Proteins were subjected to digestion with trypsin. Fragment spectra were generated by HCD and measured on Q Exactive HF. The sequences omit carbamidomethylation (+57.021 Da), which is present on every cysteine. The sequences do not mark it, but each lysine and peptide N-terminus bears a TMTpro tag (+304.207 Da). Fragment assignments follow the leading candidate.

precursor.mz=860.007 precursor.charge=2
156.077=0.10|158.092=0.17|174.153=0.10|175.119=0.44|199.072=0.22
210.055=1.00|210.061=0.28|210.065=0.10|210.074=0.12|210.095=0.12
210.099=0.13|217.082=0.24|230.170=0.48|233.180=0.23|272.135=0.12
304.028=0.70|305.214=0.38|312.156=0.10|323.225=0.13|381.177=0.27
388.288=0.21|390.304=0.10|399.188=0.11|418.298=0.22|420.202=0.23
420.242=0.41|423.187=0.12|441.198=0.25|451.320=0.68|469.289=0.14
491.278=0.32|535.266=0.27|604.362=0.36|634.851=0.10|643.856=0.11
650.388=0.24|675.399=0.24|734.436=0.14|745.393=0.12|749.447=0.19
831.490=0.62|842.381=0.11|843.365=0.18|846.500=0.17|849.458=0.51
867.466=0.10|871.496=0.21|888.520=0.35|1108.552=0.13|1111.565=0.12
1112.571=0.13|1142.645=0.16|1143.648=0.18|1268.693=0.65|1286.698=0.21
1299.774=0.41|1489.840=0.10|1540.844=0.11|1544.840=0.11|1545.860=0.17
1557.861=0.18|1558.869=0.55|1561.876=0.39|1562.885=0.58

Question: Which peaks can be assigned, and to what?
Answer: [(451.320, "y1"), (1268.693, "b10"), (831.490, "y5"), (1299.774, "y10"), (420.242, "b1"), (305.214, "cleaved tag"), (604.362, "b3"), (888.520, "b6"), (491.278, "b2"), (381.177, "internal PPAD"), (675.399, "b4"), (650.388, "y10(2+)"), (871.496, "b6-17"), (734.436, "y4"), (634.851, "b10(2+)")]

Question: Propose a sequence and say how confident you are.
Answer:
1. DAIAGRPPADK: 0.99

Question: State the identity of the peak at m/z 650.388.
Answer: At m/z 650.388: y10(2+), corresponding to the last 10 residues (AIAGRPPADK), charge 2+.

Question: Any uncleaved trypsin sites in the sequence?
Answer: Zero.